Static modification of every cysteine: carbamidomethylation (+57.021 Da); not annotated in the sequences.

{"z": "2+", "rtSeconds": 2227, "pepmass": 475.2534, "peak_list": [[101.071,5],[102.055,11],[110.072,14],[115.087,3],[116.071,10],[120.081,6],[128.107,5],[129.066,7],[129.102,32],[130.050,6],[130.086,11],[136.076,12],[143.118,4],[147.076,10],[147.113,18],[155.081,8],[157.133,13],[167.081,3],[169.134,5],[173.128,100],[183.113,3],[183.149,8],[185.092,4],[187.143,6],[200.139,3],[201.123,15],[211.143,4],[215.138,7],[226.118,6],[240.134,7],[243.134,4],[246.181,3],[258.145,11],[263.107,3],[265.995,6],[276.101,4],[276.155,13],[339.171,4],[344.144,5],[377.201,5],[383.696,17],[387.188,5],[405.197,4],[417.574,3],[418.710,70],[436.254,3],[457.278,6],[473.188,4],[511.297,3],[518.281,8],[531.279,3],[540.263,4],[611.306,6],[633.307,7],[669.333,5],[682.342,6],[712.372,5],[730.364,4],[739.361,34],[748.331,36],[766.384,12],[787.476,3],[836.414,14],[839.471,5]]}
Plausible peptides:
  LPGAAYTEK, probability 0.99
Modified residues: none
Molecular formula: C43H68N10O14
Precursor mass error: +0.6 ppm
Explained intensity: 39%
Species: Homo sapiens
Measured neutral mass: 948.492 Da
Specificity: one end was not made by the enzyme
Residues whose order the peaks leave open: none
Labelled peaks: {"147.113": "y(1)", "276.155": "y(2)", "377.201": "y(3)", "540.263": "y(4)", "611.306": "y(5)", "682.342": "y(6)", "739.361": "y(7)", "836.414": "y(8)", "418.710": "y(8)(2+)", "211.143": "b(2)", "129.102": "y(1)-H2O", "130.086": "y(1)-NH3", "258.145": "y(2)-H2O", "183.149": "a(2)", "226.118": "int PGA", "102.055": "E immonium", "136.076": "Y immonium"}

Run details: Material from Homo sapiens was analysed. The sample: material: brain; extract: sarkosyl-insoluble fraction; method: label-free LC-MS/MS, Q Exactive Plus. Cleavage enzyme: trypsin. Which fragmentation method? HCD.